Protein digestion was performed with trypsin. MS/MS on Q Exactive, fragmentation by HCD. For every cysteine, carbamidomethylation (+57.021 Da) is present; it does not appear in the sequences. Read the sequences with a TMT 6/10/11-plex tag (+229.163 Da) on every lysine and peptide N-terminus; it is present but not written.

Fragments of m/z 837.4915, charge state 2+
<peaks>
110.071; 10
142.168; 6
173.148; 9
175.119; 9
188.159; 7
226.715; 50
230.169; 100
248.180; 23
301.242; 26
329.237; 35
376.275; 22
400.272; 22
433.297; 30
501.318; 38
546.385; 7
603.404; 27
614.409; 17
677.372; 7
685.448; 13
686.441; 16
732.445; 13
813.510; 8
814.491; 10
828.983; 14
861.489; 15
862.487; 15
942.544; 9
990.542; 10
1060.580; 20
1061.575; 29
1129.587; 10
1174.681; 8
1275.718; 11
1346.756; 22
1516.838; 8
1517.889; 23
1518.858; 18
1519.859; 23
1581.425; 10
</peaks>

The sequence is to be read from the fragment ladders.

The precursor has m/z 837.4915 and charge 2+, which gives a neutral mass of 1672.968 Da.

y series from the C-terminal end, starting value H2O + H+ (19.018):
y1 376.275: +357.257 = K(+229.16)
y2 433.297: +57.022 = G
y3 546.385: +113.088 = L/I
y4 603.404: +57.019 = G
y5 732.445: +129.041 = E
y6 861.489: +129.044 = E
y8 1060.580: +199.091 = possibly A + Q (order not shown)
Subtract the last y ion from the whole peptide (MH+): 613.40 = a gap, not read here

b series, N-terminal end first, starting from the mass of a proton (1.007):
b1 329.237: +328.230 = V with the terminal +229.16
b2 400.272: +71.035 = A
b3 501.318: +101.046 = T
b4 614.409: +113.091 = L/I
b5 685.448: +71.039 = A
b6 813.510: +128.062 = Q
b7 942.544: +129.034 = E

Matched peptide: VATIAQEEGLGK. Calculated mass: 1672.977 Da. The masses do not tell L from I, so that choice is not read from the ladders.

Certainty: firm
Peaks accounted for: cleaved tag (230.169), a1 (301.242), b1 (329.237), y1 (376.275), b2 (400.272), y2 (433.297), b3 (501.318), y3 (546.385), y4 (603.404), b4 (614.409), b5 (685.448), y5 (732.445), b6 (813.510), precursor-17^2 (828.983), y6 (861.489), y6+i (862.487), b7 (942.544), y8 (1060.580)